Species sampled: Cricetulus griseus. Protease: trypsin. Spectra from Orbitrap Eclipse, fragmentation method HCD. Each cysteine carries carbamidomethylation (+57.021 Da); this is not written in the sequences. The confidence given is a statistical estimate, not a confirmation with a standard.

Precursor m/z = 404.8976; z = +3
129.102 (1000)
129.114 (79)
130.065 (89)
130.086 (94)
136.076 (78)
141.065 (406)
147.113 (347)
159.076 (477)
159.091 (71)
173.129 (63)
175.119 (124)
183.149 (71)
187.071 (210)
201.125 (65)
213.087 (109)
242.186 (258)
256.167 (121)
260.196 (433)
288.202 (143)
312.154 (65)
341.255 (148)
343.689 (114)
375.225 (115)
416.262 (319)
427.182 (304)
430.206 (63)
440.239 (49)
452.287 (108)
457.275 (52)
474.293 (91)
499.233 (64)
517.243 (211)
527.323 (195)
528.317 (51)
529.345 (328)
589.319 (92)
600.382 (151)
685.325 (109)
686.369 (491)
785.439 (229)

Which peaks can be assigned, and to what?
m/z 147.113: y1
m/z 260.196: y2
m/z 375.225: y3
m/z 474.293: y4
m/z 589.319: y5
m/z 686.369: y6
m/z 343.689: y6++
m/z 785.439: y7
m/z 457.275: y8++
m/z 187.071: b2
m/z 527.323: b5
m/z 129.102: y1-H2O
m/z 130.086: y1-NH3
m/z 242.186: y2-H2O
m/z 159.076: a2
m/z 312.154: int(VPD)
m/z 341.255: int(IKV)
m/z 427.182: int(PDVD)

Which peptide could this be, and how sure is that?
GEIKVPDVDIK
Chance of being right: 99%

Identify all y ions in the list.
y1, y2, y3, y4, y5, y6, y7 and y8.

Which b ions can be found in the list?
b2 and b5.